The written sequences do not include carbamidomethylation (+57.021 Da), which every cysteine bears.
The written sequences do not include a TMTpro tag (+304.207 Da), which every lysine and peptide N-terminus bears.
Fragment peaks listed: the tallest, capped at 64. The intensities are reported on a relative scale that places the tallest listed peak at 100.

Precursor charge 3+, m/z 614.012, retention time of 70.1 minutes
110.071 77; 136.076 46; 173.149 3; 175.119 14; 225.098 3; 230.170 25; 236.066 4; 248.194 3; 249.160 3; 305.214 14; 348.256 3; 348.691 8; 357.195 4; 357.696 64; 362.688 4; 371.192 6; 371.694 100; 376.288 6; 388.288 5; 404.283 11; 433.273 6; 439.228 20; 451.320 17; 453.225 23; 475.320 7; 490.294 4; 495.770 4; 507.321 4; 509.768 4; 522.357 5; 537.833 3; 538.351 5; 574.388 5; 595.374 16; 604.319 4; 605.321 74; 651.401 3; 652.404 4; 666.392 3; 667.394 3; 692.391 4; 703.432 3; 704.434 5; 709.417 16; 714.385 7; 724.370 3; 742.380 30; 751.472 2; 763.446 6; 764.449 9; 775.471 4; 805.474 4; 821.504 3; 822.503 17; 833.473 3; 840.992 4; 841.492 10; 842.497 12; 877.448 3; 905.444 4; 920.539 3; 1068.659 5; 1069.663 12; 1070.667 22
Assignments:
y1 +K	451.320
y2 +S	538.351
y3 +G	595.374
y4 +N	709.417
y5 +L	822.503
b1 +Q	433.273
b2 +G	490.294
b3 +D	605.321
b4 +H	742.380
b4^2	371.694
b5 +Y	905.444
b5^2	453.225
b6^2 +I	509.768
y4-NH3	692.391
y5-NH3	805.474
b4-H2O	724.370
b4-H2O^2	362.688
a4	714.385
a5	877.448
immonium H	110.071
immonium Y	136.076
whole tag	305.214
Proposed peptides:
1) QGDHYILNGSK	99%
Mods: only the fixed ones
Molecular formula: C69[13C]14H132N18[15N]4O24
Monoisotopic mass: 1839.0136 Da
Share of listed intensity explained: 59%
Cleavages seen: 10 of 10
From protein: Isobutyryl-CoA dehydrogenase, mitochondrial (ACAD8, Q9UKU7)
Protein's organism: Homo sapiens
Residues the ladder does not order: none

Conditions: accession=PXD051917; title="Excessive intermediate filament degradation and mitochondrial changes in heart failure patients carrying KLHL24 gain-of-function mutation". The sample under study is from Homo sapiens. Protein digestion was performed with trypsin. MS instrument: Orbitrap Exploris 480 | fragmentation: HCD.